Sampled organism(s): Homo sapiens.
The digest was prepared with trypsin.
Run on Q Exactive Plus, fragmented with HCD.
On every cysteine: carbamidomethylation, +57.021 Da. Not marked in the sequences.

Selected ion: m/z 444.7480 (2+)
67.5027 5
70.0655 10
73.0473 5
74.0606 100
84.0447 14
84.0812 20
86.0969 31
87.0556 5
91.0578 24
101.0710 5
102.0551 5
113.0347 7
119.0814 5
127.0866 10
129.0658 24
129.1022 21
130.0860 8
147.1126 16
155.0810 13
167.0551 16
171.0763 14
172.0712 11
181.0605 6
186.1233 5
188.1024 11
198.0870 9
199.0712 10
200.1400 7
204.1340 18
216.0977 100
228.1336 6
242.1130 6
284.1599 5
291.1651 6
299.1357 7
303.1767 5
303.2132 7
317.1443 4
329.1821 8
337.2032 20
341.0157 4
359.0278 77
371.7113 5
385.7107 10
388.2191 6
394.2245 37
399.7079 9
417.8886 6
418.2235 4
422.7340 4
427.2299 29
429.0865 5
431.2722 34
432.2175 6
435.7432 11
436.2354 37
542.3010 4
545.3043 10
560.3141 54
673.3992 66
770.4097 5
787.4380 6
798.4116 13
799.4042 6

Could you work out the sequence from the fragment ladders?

From precursor m/z 444.7480 and charge 2+, the neutral mass comes to 887.481 Da.

For the y series, read from the C-terminus and start from water plus a proton (19.018):
y1 147.1126: +128.0948 = K
y2 303.2132: +156.1006 = R
y3 431.2722: +128.0590 = Q
y4 560.3141: +129.0419 = E
y5 673.3992: +113.0851 = L/I
y6 787.4380: +114.0388 = N
Whole peptide (MH+) minus the last y ion: 101.05 = T

Start at 1.007 (a proton) and follow the b series from the N-terminus:
b2 216.0977: +215.0904 = a gap, perhaps N + T, or Q + S
b3 329.1821: +113.0844 = L/I

The peptide assignment is TNLEQRK, for which the calculated mass is 887.482 Da. Caveat: nothing in these steps tells L from I.

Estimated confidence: 99%
Fragment annotation: 147.1126 is y1 +K | 303.2132 is y2 +R | 431.2722 is y3 +Q | 560.3141 is y4 +E | 673.3992 is y5 +L | 337.2032 is y5^2 | 787.4380 is y6 +N | 394.2245 is y6^2 | 216.0977 is b2 +TN | 329.1821 is b3 +L | 129.1022 is y1-H2O | 130.0860 is y1-NH3 | 542.3010 is y4-H2O | 770.4097 is y6-NH3 | 385.7107 is y6-NH3^2 | 198.0870 is b2-H2O | 199.0712 is b2-NH3 | 74.0606 is a1 | 188.1024 is a2 | 435.7432 is precursor-H2O^2 | 436.2354 is precursor-NH3^2 | 200.1400 is int NL-CO | 228.1336 is int NL | 84.0447 is imm E-H2O | 84.0812 is imm K-NH3 | 86.0969 is imm L/I | 87.0556 is imm N | 101.0710 is imm Q | 102.0551 is imm E